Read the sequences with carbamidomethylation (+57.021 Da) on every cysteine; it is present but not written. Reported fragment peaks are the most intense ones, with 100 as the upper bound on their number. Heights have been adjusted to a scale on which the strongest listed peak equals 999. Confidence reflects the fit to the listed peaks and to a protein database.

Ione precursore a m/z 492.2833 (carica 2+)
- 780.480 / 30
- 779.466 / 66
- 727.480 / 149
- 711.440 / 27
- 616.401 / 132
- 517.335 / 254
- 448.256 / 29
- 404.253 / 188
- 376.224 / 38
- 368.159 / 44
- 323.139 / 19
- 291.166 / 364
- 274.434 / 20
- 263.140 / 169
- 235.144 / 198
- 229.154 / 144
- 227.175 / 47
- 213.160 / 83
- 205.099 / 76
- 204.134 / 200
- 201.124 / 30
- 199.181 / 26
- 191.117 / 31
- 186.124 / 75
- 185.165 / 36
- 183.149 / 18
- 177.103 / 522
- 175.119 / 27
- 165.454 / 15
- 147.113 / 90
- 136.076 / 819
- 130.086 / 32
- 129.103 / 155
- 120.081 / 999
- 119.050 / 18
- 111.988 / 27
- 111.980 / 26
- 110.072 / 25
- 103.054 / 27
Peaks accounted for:
| m/z | ion |
|---|---|
| 147.113 | y1 +K |
| 204.134 | y2 +G |
| 291.166 | y3 +S |
| 404.253 | y4 +L |
| 517.335 | y5 +L |
| 616.401 | y6 +V |
| 779.466 | y7 +Y |
| 205.099 | b2 +GF |
| 368.159 | b3 +Y |
| 129.103 | y1-H2O |
| 130.086 | y1-NH3 |
| 186.124 | y2-H2O |
| 177.103 | a2 |
| 185.165 | int(VL-CO) |
| 199.181 | int(LL-CO) |
| 201.124 | int(LS) |
| 213.160 | int(VL) |
| 227.175 | int(LL) |
| 235.144 | int(YV-CO) |
| 263.140 | int(YV) |
| 376.224 | int(YVL) |
| 120.081 | immonium F |
| 136.076 | immonium Y |
Rank 1: GFYVLLSGK
Estimated probability: 0.99
Calculated monoisotopic mass: 982.5488 Da
Mass error: +3.3 ppm
Explained intensity: 88%
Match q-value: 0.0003
From protein: Cyclic nucleotide binding protein (TPE_1935, S6A8T9)
Location: 56-64
Order taken from the database: G1-F2

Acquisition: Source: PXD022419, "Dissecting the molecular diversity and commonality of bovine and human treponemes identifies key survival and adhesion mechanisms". Sample conditions: organism: Treponema pedis; material: cell pellet. Cleaved with trypsin. The instrument used was Q Exactive.